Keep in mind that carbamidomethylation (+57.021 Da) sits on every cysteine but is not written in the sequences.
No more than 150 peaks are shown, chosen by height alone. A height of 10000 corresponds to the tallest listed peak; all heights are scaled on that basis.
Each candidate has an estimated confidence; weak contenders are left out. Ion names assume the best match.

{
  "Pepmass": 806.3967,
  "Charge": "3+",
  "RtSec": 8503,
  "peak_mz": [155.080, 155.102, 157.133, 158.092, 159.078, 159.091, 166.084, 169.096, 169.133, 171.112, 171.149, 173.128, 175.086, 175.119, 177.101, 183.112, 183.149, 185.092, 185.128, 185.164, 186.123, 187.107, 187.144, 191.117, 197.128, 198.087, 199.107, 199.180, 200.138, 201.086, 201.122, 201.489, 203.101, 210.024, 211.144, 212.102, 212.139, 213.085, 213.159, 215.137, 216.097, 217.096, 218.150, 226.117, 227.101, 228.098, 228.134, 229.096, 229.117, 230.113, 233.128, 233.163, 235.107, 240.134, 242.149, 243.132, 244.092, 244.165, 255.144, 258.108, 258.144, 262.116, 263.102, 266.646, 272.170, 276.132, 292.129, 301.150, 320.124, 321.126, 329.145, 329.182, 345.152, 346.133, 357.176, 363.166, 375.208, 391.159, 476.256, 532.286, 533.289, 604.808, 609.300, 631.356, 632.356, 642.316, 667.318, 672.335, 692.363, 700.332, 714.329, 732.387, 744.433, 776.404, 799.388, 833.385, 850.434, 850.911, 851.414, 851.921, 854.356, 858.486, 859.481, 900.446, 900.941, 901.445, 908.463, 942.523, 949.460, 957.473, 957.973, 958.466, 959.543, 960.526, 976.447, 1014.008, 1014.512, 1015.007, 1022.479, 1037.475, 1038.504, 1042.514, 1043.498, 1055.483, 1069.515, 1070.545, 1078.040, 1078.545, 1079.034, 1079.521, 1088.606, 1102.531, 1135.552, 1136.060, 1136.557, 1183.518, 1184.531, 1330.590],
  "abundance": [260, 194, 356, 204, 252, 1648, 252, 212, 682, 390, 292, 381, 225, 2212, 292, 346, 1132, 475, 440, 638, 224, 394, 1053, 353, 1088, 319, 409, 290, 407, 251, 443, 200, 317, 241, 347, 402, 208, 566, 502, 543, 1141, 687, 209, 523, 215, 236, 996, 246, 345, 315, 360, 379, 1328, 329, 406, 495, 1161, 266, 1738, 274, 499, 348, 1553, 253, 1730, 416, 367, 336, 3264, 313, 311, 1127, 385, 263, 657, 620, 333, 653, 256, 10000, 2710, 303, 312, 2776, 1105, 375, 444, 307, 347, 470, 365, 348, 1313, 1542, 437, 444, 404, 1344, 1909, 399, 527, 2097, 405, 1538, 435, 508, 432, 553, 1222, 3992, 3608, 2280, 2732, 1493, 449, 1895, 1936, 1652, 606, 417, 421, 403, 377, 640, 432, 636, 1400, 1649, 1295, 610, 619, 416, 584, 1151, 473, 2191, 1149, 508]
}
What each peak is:
157.13  int(AL-CO)
158.09  y_1-NH3
169.13  int(VP-CO)
173.13  int(VT-CO)
175.12  y_1
183.11  int(VT-H2O)
185.13  int(AL)
185.16  int(LV-CO)
197.13  int(VP)
198.09  int(TN-H2O)
200.14  int(LN-CO)
201.12  int(VT)
212.10  int(QT-H2O)
213.16  int(LV)
216.10  int(TN)
228.13  int(LN)
230.11  int(QT)
235.11  a_2
242.15  int(GAL)
244.09  int(DGA)
255.14  y_2-NH3
263.10  b_2
266.65  y_4 2+
272.17  y_2
276.13  int(FQ)
292.13  a_3
320.12  b_3
321.13  b_3 iso1
329.18  int(TNL)
357.18  int(DGAL)
363.17  a_4
391.16  b_4
532.29  y_4
533.29  y_4 iso1
631.36  y_5
632.36  y_5 iso1
700.33  b_7-NH3
744.43  y_6
850.91  y_14 2+
851.41  y_14 2+ iso1
851.92  y_14 2+ iso2
854.36  b_8
858.49  y_7
900.45  y_15 2+
900.94  y_15 2+ iso1
901.45  y_15 2+ iso2
957.47  y_16 2+
957.97  y_16 2+ iso1
1014.01  y_17 2+
1014.51  y_17 2+ iso1
1015.01  y_17 2+ iso2
1069.52  y_19-NH3 2+
1070.55  y_9-NH3
1078.04  y_19 2+
1078.55  y_19 2+ iso1
1135.55  y_20 2+
1136.06  y_20 2+ iso1
1136.56  y_20 2+ iso2
1183.52  b_11
1184.53  b_11 iso1
1330.59  b_12
Interpretation: FDGALNVDVTEFQTNLVPYPR with a sodium ion in place of a proton (+21.982 Da); the site is not settled
Est. probability: 0.65
Alternatives: FDGAINVDVTEFQTNLVPYPR with a sodium ion in place of a proton (+21.982 Da) (unlocalised) (0.25)
Leucine and isoleucine cannot be told apart here.

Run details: enzyme=trypsin. Setup: Q Exactive, HCD.